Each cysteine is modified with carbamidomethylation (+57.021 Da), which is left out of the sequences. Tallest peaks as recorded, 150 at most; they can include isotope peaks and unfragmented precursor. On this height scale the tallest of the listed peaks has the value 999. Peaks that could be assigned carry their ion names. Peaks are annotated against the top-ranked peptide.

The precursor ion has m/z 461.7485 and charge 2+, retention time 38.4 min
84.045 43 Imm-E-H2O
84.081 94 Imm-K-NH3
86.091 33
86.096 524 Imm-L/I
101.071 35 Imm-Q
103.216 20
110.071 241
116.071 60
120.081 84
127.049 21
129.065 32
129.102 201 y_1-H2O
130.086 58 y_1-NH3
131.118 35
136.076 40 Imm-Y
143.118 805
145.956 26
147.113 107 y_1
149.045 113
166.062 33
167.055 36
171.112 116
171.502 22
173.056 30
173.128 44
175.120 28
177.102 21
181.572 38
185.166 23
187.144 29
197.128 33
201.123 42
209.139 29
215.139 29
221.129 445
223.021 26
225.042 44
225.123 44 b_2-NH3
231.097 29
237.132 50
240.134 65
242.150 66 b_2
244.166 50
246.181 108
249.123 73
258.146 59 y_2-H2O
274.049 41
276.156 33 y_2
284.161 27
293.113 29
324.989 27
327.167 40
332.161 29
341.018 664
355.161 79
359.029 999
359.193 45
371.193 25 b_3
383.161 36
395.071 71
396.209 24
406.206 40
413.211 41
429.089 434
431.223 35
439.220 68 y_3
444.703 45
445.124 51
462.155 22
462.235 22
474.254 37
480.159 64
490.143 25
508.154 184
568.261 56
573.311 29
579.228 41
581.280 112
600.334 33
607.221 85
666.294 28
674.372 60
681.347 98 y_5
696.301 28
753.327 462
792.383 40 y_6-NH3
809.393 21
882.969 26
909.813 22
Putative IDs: {"IQEIYEK": 0.90}
Intensity explained: 18%
Backbone bonds with an ion: 5 of 6
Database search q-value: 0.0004
Neutral mass: 921.482 Da

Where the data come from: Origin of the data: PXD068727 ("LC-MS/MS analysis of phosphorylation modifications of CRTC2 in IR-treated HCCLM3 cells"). The origin of the sample is Homo sapiens. Conditions of this sample: strain: HCCLM3; material: cells; treatment: ionizing irradiation; extract: CRTC2 pull-down, tryptic digest. Digestion enzyme: trypsin. Instrument: Orbitrap Eclipse (fragmentation by HCD).